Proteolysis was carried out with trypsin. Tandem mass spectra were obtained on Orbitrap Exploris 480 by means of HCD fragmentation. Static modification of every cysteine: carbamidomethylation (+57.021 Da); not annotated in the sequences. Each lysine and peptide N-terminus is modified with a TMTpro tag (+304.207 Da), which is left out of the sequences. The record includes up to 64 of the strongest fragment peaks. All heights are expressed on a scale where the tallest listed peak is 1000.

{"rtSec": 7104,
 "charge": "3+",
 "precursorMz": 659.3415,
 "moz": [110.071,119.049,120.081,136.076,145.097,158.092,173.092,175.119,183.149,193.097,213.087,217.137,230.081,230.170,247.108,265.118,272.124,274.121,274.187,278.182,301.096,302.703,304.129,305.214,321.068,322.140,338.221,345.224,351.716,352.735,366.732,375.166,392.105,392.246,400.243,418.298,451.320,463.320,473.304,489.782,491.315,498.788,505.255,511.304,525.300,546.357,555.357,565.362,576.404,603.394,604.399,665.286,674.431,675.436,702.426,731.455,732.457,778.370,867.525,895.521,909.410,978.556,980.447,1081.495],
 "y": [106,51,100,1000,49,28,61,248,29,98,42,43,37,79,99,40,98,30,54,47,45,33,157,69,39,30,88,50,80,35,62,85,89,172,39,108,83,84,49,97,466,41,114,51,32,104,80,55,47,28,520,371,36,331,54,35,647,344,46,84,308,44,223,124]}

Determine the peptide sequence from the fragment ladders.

A neutral mass of 1975.003 Da follows from the precursor at m/z 659.3415 with charge 3+.

From the C-terminus, the y series, with water plus one proton (19.018) as its origin:
y1 175.119: +156.101 = R
y2 274.187: +99.068 = V
y3 345.224: +71.037 = A
y4 505.255: +160.031 = C(+57.02)
y5 665.286: +160.031 = C(+57.02)
y6 778.370: +113.084 = L/I
y7 909.410: +131.040 = M
y8 980.447: +71.037 = A
y9 1081.495: +101.048 = T
From the last y ion to the whole peptide (MH+): 894.51 = an unassigned stretch

The b ions, taken from the N-terminus, build up from a proton (1.007):
b1 392.246: +391.239 = S with the terminal +304.21
b2 491.315: +99.069 = V
b3 604.399: +113.084 = L/I
b4 675.436: +71.037 = A
b5 732.457: +57.021 = G
b6 895.521: +163.064 = Y

Sequence matched: SVIAGYTAMLCCAVR (theoretical mass 1975.001 Da). The ladders do not distinguish L from I.

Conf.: 0.99
Peak identities: 136.076 -> imm Y; 145.097 -> TA-CO internal; 158.092 -> y1-NH3; 173.092 -> TA internal; 175.119 -> y1; 247.108 -> YT-H2O internal; 265.118 -> YT internal; 274.121 -> LC internal; 274.187 -> y2; 304.129 -> GYT-H2O internal; 305.214 -> intact tag; 321.068 -> CC internal; 322.140 -> GYT internal; 345.224 -> y3; 392.105 -> CCA internal; 392.246 -> b1; 463.320 -> a2; 473.304 -> b2-H2O; 491.315 -> b2; 505.255 -> y4; 576.404 -> a3; 604.399 -> b3; 665.286 -> y5; 675.436 -> b4; 732.457 -> b5; 778.370 -> y6; 867.525 -> a6; 895.521 -> b6; 909.410 -> y7; 978.556 -> b7-H2O; 980.447 -> y8; 1081.495 -> y9